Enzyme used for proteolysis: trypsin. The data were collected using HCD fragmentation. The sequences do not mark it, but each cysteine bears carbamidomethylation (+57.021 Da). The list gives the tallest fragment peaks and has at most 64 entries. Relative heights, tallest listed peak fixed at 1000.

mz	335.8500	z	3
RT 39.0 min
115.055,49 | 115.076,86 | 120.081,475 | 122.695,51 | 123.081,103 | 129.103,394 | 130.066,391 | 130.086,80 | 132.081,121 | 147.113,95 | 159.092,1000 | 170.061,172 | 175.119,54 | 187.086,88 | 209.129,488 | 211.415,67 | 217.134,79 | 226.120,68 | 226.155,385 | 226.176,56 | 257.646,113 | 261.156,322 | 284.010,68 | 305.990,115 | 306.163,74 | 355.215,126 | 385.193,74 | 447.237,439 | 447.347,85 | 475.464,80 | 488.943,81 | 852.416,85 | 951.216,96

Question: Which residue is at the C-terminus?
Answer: Lysine, i.e. K.

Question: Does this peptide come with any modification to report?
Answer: The answer is no.

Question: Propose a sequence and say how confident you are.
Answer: KPFWWNK
Assignment confidence: good, 90%
Competing matches: none in contention

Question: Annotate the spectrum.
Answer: {"120.081": "imm F", "129.103": "y1-H2O", "130.086": "y1-NH3", "147.113": "y1", "159.092": "imm W", "209.129": "b2-NH3", "226.155": "b2", "261.156": "y2", "355.215": "b3-H2O", "447.237": "y3"}

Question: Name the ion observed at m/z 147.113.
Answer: mz=147.113; ion=y1; description=the last residue (K), charge 1+

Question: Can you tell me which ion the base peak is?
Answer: It is imm W at m/z 159.092: the immonium ion of tryptophan.